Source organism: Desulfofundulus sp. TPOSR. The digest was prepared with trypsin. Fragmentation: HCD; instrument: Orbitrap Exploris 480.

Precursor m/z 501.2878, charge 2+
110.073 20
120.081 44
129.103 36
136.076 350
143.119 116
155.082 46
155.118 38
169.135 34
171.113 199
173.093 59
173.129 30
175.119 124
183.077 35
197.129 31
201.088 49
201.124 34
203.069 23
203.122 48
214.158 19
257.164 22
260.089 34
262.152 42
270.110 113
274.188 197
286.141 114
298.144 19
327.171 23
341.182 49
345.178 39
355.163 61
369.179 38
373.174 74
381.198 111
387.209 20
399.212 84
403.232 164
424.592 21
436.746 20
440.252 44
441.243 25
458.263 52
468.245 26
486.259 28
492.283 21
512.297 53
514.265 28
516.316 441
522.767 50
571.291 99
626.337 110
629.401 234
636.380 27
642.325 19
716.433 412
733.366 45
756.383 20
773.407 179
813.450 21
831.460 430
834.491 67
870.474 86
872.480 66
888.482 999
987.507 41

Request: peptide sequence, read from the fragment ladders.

The uncharged mass of the precursor at m/z 501.2878 (2+) is 1000.561 Da.

Starting from water plus a proton (19.018), the y series reads from the C-terminus:
y1 175.119: +156.101 = R
y2 274.188: +99.069 = V
y3 403.232: +129.044 = E
y4 516.316: +113.084 = L/I
y5 629.401: +113.085 = L/I
y6 716.433: +87.032 = S
y7 831.460: +115.027 = D
y8 888.482: +57.022 = G
MH+ - last y ion: 113.09 = L/I

Stepping through the b ions from the N-terminus, beginning from a proton (1.007):
b2 171.113: +170.106 = a gap that could be A + V, or G + L/I
b3 286.141: +115.028 = D
b4 373.174: +87.033 = S
b5 486.259: +113.085 = L/I

So the match is LGDSLLEVR, and its mass works out to 1000.555 Da. The ladders do not distinguish L from I.

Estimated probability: 0.99
Identified fragments: a2 143.119 | b2 171.113 | internal SL-CO 173.129 | y1 175.119 | internal SL 201.124 | internal DS 203.069 | y2-NH3 257.164 | internal GDS 260.089 | y2 274.188 | b3 286.141 | a4 345.178 | b4-H2O 355.163 | b4 373.174 | y3 403.232 | a5 458.263 | b5-H2O 468.245 | b5 486.259 | prec-H2O 2+ 492.283 | y4 516.316 | y5 629.401 | y6 716.433 | y7-H2O 813.450 | y7 831.460 | y8-H2O 870.474 | y8 888.482
Probable co-eluting peptide: EAYPGDVFNLHSR (3+), giving b2 201.088 | y2 262.152 | y3 399.212 | y4 512.297 | y5 626.337 | y6 773.407 | y7 872.480 | y8 987.507